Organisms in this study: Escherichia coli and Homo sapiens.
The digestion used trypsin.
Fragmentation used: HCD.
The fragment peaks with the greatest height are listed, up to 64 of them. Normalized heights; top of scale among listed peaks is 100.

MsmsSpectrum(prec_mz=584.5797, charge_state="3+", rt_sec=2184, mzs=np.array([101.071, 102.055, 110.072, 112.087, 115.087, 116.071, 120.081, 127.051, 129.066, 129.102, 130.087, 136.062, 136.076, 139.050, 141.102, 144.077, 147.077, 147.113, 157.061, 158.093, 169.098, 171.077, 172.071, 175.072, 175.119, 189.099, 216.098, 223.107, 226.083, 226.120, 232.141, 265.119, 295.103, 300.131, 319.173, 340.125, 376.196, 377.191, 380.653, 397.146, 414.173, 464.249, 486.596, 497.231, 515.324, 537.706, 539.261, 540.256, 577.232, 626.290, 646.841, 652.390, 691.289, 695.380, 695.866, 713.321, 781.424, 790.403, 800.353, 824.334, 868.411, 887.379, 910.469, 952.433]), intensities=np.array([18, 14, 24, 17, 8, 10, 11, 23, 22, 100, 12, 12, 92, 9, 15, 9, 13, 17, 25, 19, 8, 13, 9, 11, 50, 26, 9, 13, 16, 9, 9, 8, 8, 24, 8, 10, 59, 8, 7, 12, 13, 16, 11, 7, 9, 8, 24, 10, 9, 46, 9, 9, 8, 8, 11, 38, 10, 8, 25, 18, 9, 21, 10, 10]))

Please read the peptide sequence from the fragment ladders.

Precursor neutral mass is 1750.717 Da (m/z 584.5797, charge state 3+).

Reading the y ions from the C-terminus, with water plus a proton (19.018) as the start:
y1 175.119: +156.101 = R
y2 232.141: +57.022 = G
y3 319.173: +87.032 = S
y4 376.196: +57.023 = G
y5 539.261: +163.065 = Y
y6 626.290: +87.029 = S
y7 713.321: +87.031 = S
y8 800.353: +87.032 = S
y9 887.379: +87.026 = S
Mass difference, last y ion to MH+: 864.35 = residues not identified by this step

The b ions, taken from the N-terminus, build up from a proton (1.007):
b1 172.071: +171.064 = N with the terminal +57.02
b2 300.131: +128.060 = Q
b 414.173: +114.042 = maybe N, or G + G
b 577.232: +163.059 = Y
b 691.289: +114.057 = maybe N, or G + G

The complement of y 887.379 lies 174.06 from b 691.289: maybe S + S

Combined: [Carbamidomethyl]-NQ[114.042 Da]Y[114.057 Da][174.06 Da]SSSSYGSGR. These steps give only the mass of each gap.

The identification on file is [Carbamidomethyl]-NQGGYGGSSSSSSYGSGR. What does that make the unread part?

Gap 114.042 -> GG (114.043)
Gap 114.057 -> GG (114.043)
Gap 174.06 -> SS (174.064)
The whole peptide comes to 1750.714 Da, against 1750.717 measured.

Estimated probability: 85%
Identified fragments:
136.076 → imm(Y)
376.196 → y4
175.119 → y1
626.290 → y6
713.321 → y7
800.353 → y8
157.061 → int. SS-H2O
539.261 → y5
300.131 → b2
887.379 → y9
158.093 → y1-NH3
101.071 → imm(Q)
112.087 → imm(R-NH3)
414.173 → b4
147.077 → int. SS-CO
397.146 → b4-NH3
175.072 → int. SS
340.125 → b3-NH3
577.232 → b5
232.141 → y2
144.077 → a1
172.071 → b1
319.173 → y3
691.289 → b7